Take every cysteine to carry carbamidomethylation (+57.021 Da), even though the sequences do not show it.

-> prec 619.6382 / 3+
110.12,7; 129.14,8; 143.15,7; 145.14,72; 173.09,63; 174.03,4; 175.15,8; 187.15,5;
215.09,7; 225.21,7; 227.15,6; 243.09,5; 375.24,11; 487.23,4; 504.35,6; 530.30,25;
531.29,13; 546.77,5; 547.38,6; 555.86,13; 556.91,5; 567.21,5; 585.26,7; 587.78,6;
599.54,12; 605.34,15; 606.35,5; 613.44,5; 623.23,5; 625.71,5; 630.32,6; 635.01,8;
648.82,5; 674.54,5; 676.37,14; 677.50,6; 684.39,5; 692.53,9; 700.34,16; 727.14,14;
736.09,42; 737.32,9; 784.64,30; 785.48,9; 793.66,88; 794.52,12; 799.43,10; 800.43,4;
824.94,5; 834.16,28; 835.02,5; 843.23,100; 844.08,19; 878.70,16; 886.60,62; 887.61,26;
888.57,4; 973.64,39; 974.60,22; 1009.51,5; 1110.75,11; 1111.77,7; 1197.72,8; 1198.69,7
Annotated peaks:
175.15: y1
375.24: y3
504.35: y4
605.34: y5
676.37: y6
886.60: y8
973.64: y9
1110.75: y10
555.86: y10²⁺
1197.72: y11
599.54: y11²⁺
635.01: y12²⁺
692.53: y13²⁺
736.09: y14²⁺
793.66: y15²⁺
843.23: y16²⁺
878.70: y17²⁺
173.09: b2
546.77: y10-H2O²⁺
834.16: y16-H2O²⁺
145.14: a2
110.12: immonium H
606.35: y5 iso1
887.61: y8 iso1
974.60: y9 iso1
1111.77: y10 iso1
1198.69: y11 iso1
Candidates:
1. TAVDSDASHSPLATESLR - firm, 99%
PTMs: none | Mass error: +0.9 ppm | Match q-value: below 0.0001 | Source protein: Uncharacterized protein (TGME49_234270, S8GEH3) | Position in protein: 1514-1531 | Taxon: Toxoplasma gondii | Order not shown by the fragments: P11-L12, S16-L17

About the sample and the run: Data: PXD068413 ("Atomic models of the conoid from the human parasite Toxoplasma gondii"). Derived from Toxoplasma gondii. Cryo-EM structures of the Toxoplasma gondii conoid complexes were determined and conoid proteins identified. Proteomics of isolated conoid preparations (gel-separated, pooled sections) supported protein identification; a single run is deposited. Enzymatic digestion was performed using trypsin. Data acquired on Orbitrap Eclipse. Fragments were measured at unit resolution, so match them within 0.5 m/z.